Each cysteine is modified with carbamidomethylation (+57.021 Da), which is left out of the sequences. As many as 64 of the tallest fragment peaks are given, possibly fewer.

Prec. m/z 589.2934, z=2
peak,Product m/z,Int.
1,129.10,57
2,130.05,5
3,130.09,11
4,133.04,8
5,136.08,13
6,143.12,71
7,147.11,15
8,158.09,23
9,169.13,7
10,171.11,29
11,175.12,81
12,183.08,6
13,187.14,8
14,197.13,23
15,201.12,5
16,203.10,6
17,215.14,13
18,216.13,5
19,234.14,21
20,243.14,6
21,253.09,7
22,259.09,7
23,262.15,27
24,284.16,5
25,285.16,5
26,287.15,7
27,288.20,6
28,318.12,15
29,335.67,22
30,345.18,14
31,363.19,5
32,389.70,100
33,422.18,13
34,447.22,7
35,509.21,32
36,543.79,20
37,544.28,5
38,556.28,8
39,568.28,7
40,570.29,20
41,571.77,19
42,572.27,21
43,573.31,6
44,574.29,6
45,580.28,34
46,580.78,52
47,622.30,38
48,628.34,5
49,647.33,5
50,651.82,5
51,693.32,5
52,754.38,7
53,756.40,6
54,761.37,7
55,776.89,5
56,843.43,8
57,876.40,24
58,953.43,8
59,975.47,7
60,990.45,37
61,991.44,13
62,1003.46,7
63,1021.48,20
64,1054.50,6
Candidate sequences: {"GLNDRLSSCR": 0.99}
Modified residues: only the fixed ones
Chemical formula: C45H80N18O17S
Matched intensity: 56%
Bond coverage: 8 of 9
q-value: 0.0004
Protein match: Gamma-crystallin S (CRYGS, P22914)
Position in protein: 75-84
Taxon: Homo sapiens
Measured neutral mass: 1176.572 Da
Order not shown by the fragments: G1-L2
Annotated peaks: 133.04 imm. C(cam); 143.12 a2; 158.09 y1-NH3; 171.11 b2; 175.12 y1; 201.12 LS internal; 285.16 b3; 318.12 y2-NH3; 389.70 y6^2; 422.18 y3; 447.22 y7^2; 509.21 y4; 556.28 b5; 580.28 precursor-H2O^2; 580.78 precursor-NH3^2; 622.30 y5; 756.40 b7; 761.37 y6-NH3; 843.43 b8; 876.40 y7-NH3; 975.47 a9; 990.45 y8-NH3; 1003.46 b9

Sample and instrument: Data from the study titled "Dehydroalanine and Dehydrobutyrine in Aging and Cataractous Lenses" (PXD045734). The sample is from Homo sapiens. Conditions of this sample: material: lens fiber cells; extract: urea-insoluble fraction; lens region: inner nucleus. Protein digestion was performed with trypsin. For these measurements the instrument was Q Exactive and fragmentation was done by HCD.